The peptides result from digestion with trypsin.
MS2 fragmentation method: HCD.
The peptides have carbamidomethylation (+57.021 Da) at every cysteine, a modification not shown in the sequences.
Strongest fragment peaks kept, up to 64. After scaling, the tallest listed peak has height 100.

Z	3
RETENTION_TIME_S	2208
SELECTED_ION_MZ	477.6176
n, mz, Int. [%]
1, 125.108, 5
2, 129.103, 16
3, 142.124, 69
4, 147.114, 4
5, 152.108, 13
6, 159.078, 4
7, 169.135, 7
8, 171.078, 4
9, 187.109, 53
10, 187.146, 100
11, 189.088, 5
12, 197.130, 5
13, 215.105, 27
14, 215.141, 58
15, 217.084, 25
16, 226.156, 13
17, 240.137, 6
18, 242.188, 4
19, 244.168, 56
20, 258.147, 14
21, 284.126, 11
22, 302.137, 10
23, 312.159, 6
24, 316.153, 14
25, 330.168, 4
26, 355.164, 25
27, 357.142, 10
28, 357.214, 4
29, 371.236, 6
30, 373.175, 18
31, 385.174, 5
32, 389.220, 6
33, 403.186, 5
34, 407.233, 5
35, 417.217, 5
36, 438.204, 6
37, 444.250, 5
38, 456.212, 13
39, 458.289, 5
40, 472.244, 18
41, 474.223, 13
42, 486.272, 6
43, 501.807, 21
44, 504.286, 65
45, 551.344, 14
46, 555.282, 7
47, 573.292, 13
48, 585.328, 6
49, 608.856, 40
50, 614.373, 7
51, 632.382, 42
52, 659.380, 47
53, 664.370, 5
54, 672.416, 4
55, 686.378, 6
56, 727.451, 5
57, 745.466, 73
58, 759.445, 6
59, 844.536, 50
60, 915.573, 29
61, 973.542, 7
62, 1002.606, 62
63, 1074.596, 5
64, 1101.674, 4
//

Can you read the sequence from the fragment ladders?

A precursor at m/z 477.6176 with charge 3+ means a neutral mass of 1429.831 Da.

Starting from water plus a proton (19.018), the y series reads from the C-terminus:
y1 147.114: +128.096 = K
y2 244.168: +97.054 = P
y3 407.233: +163.065 = Y
y4 504.286: +97.053 = P
y5 632.382: +128.096 = K
y6 745.466: +113.084 = L/I
y7 844.536: +99.070 = V
y8 915.573: +71.037 = A
y9 1002.606: +87.033 = S
y10 1101.674: +99.068 = V
Beyond the last y ion, up to the whole peptide (MH+): 329.16 = residues left unassigned

Here is the b series, read from the N-terminus and starting from a proton (1.007):
b2 215.141: +214.134 = a gap that may be L/I + T (this step gives no order)
b3 330.168: +115.027 = a gap consistent with D
b ion 686.378: +356.210 = residues left unassigned

Sequence with mass gaps: [214.134][115.027]VSAVLKPYPK. L stands for leucine or isoleucine, which have the same mass.

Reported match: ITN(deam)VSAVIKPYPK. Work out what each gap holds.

Gap 214.134 -> IT (214.132)
Gap 115.027 -> N(deam) (115.027)
The peptide's calculated mass is 1429.818 Da.

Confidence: confident
Annotation:
187.146 a2+
745.466 y6+
504.286 y4+
1002.606 y9+
215.141 b2+
244.168 y2+
187.109 VS internal
844.536 y7+
659.380 y12++
632.382 y5+
608.856 y11++
915.573 y8+
215.105 N(deam)V internal
217.084 TN(deam) internal
501.807 y9++
373.175 N(deam)VSA internal
129.103 y1-H2O+
551.344 y10++
258.147 VSA internal
316.153 TN(deam)V internal
226.156 y2-H2O+
284.126 N(deam)VS-H2O internal
302.137 N(deam)VS internal
686.378 b7+
312.159 b3-H2O+
389.220 y3-H2O+
240.137 VSA-H2O internal
486.272 y4-H2O+
403.186 TN(deam)VS internal
189.088 TN(deam)-CO internal
458.289 y8++
197.130 b2-H2O+
407.233 y3+
1101.674 y10+
357.214 VSAV internal
159.078 SA internal
242.188 IK internal
147.114 y1+
330.168 b3+